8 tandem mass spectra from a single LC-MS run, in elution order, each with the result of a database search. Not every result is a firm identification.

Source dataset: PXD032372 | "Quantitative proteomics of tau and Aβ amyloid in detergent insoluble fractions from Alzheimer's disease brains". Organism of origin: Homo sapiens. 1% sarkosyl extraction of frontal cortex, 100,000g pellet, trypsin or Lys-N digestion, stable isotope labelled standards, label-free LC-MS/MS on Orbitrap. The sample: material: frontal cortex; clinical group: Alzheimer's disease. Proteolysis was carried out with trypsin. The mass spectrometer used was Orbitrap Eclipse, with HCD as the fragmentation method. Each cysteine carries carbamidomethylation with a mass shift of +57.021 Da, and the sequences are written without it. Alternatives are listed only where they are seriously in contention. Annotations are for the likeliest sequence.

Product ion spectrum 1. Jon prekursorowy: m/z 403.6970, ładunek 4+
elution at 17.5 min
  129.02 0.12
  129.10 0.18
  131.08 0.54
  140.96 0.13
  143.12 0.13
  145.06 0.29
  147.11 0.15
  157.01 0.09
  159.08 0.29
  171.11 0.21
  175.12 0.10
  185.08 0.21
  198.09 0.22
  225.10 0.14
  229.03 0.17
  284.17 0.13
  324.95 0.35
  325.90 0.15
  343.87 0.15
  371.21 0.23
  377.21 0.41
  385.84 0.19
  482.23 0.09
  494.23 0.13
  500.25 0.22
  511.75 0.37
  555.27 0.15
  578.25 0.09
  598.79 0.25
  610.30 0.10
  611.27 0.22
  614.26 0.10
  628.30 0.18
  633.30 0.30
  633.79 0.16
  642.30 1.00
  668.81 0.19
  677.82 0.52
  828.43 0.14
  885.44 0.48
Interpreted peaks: 147.11 y1 +K; 284.17 y2 +H; 371.21 y3 +S; 500.25 y4 +E; 628.30 y5 +Q; 828.43 y7 +SI; 885.44 y8 +G; 511.75 y9 2+ +H; 555.27 y10 2+ +S; 598.79 y11 2+ +S; 642.30 y12 2+ +S; 677.82 y13 2+ +A; 171.11 b2 +LG; 129.10 y1-H2O; 482.23 y4-H2O; 610.30 y5-H2O; 633.30 y12-H2O 2+; 633.79 y12-NH3 2+; 668.81 y13-H2O 2+; 143.12 a2; 131.08 int. SA-CO; 145.06 int. GS; 159.08 int. SA; 225.10 int. SH
Ranking:
1. LGSASSSHGSIQESHK: 0.99
Calculated monoisotopic mass: 1610.7649 Da
Protein match: Calcium/calmodulin-dependent protein kinase type IV (CAMK4, Q16566)
Residues whose order the peaks leave open: L1-G2, S10-I11

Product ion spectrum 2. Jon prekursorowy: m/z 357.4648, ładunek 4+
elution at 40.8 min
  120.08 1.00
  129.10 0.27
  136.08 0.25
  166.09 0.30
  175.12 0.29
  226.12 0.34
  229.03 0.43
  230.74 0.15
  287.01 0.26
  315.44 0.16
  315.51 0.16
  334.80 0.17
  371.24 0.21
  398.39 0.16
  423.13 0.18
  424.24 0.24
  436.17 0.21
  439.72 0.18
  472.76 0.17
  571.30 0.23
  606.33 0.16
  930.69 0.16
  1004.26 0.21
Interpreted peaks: 175.12 y1 +R; 606.33 y5; 424.24 y8 2+ +AGL; 472.76 y9 2+ +P; 315.51 y9 3+
Ranking:
1. KLQLPAGLESSKR: 0.90
Calculated monoisotopic mass: 1425.8304 Da
Protein match: Protein FAM171A1 (FAM171A1, Q5VUB5)
Residues whose order the peaks leave open: K1-L4, A6-L8, E9-K12

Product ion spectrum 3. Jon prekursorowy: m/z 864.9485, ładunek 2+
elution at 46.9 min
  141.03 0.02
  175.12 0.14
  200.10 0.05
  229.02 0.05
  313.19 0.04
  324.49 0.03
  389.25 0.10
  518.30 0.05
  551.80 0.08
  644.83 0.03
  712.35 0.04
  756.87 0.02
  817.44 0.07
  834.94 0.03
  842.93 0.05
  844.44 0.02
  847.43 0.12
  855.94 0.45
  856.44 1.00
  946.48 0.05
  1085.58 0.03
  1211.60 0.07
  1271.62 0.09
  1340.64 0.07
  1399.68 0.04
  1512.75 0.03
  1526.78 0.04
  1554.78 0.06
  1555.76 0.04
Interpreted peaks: 175.12 y1 +R; 389.25 y3 +TL; 518.30 y4 +E; 817.44 y7 +GLE; 946.48 y8 +E; 551.80 y9 2+ +R; 644.83 y11 2+ +GE; 200.10 b2 +QA; 313.19 b3 +L; 1211.60 b11; 1340.64 b12 +E; 1554.78 b14 +TL; 1271.62 y11-NH3; 1399.68 y12-NH3; 1512.75 y13-NH3; 712.35 b13-H2O 2+; 1526.78 a14; 855.94 precursor-H2O 2+; 856.44 precursor-NH3 2+
Ranking:
1. QALQGEREGLEETLR: 0.99
Calculated monoisotopic mass: 1727.8802 Da
Protein match: Neurofilament light polypeptide (NEFL, P07196)
Residues whose order the peaks leave open: Q1-A2, G5-E6, G9-E11, T13-L14

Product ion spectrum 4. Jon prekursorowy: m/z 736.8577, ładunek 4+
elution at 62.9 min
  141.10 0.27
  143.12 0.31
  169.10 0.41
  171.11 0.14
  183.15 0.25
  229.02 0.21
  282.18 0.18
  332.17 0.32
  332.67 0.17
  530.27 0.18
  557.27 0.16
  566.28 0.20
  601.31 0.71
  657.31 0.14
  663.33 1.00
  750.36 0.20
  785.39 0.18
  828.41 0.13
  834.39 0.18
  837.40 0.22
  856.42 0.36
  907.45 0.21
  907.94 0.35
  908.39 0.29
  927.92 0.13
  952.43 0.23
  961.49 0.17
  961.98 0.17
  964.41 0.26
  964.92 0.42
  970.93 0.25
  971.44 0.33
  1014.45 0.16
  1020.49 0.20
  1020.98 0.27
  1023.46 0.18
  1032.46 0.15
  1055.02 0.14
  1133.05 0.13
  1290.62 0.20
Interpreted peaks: 566.28 y6; 663.33 y7 +P; 332.17 y7 2+; 750.36 y8 +S; 837.40 y9 +S; 952.43 y10 +D; 1023.46 y11 +A; 1290.62 y14 +GPI; 907.45 y19 2+; 530.27 b4; 601.31 b5 +A; 785.39 b7 +PS; 1032.46 b9 +CS; 856.42 b16 2+; 961.49 b18 2+ +PI; 1014.45 b9-H2O; 557.27 b10-H2O 2+; 657.31 b12-H2O 2+; 1133.05 b22-NH3 2+; 141.10 int. AP-CO; 169.10 int. AP; 282.18 int. PIA
Ranking:
1. RFPEAPSCSVSISHVGPIADSSPASSSSK: 0.90
Calculated monoisotopic mass: 2943.4032 Da
Protein match: PHD finger protein 24 (PHF24, Q9UPV7)
Residues whose order the peaks leave open: R1-E4, P6-S7, C8-S9, S11-V15, P17-I18, A24-K29

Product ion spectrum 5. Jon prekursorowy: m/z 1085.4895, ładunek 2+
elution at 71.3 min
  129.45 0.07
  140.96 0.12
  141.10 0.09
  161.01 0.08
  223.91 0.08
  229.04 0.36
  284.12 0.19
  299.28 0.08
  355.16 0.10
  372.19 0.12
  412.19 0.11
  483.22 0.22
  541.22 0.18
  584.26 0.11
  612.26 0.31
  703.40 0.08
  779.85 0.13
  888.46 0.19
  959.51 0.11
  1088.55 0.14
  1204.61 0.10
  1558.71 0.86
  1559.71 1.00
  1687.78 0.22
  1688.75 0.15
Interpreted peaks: 703.40 y6; 888.46 y9 +GAG; 959.51 y10 +A; 1088.55 y11 +E; 1558.71 y15; 779.85 y15 2+; 1687.78 y16 +E; 284.12 b3 +APD; 355.16 b4 +A; 483.22 b5 +Q; 612.26 b6 +E; 141.10 a2; 412.19 int. PDAQ; 541.22 int. PDAQE; 1559.71 y15 isotope
Ranking:
1. APDAQEPEEDEAGAGWSAALR: 0.90
Calculated monoisotopic mass: 2168.9611 Da
Protein match: PiggyBac transposable element-derived protein 5 (PGBD5, Q8N414)
Residues whose order the peaks leave open: A1-D3, P7-D10, G13-G15, W16-R21

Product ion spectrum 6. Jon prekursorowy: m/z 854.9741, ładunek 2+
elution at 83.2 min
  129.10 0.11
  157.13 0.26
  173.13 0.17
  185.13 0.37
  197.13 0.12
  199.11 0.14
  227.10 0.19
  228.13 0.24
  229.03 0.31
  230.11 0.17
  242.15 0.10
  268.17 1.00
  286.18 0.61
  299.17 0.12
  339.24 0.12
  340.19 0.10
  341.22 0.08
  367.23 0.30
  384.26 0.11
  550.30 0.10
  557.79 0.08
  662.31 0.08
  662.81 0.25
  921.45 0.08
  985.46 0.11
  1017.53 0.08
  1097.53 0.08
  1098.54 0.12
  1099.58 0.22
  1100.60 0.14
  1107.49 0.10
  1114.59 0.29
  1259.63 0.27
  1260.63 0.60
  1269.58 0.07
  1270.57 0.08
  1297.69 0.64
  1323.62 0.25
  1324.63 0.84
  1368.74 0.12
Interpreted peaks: 1099.58 y10; 550.30 y10 2+; 1297.69 y12 +PT; 1368.74 y13 +A; 228.13 b3 +GVA; 341.22 b4 +L; 129.10 a2
Ranking:
1. GVALAPTPSAVVCTLPR: 0.90
Calculated monoisotopic mass: 1707.9342 Da
Protein match: Inactive phospholipase C-like protein 2 (PLCL2, Q9UPR0)
Residues whose order the peaks leave open: G1-A3, P6-T7, P8-R17

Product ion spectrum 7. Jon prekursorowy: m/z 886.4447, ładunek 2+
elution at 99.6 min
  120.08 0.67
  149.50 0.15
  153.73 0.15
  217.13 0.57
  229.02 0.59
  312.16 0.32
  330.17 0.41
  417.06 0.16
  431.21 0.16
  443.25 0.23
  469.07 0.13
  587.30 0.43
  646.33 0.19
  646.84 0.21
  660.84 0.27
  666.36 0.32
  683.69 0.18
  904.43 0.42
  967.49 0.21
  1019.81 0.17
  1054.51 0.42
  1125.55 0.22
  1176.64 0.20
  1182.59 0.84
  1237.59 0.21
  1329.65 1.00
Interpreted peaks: 666.36 y6; 967.49 y9 +SVD; 1054.51 y10 +S; 1125.55 y11 +A; 1182.59 y12 +G; 1329.65 y13 +F; 330.17 b3 +ESI; 443.25 b4 +I; 312.16 b3-H2O; 120.08 Imm-F
Ranking:
1. ESIIFGASSVDFSLSGR: 0.90
Calculated monoisotopic mass: 1770.8788 Da
Protein match: Guanine nucleotide-binding protein subunit beta-5 (GNB5, O14775)
Residues whose order the peaks leave open: E1-I3, S9-D11, F12-R17

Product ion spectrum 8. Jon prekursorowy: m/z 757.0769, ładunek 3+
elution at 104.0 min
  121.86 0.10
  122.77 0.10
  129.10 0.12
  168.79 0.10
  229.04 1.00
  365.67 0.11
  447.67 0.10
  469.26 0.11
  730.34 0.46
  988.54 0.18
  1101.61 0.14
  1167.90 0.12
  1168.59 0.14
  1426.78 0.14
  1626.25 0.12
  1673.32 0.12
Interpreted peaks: 730.34 y6; 365.67 y6 2+; 1168.59 y10; 988.54 b8; 1101.61 b9 +L; 1426.78 b12 +PLD
Ranking:
1. ILLDTRFELPLDIPEEEAR: 0.60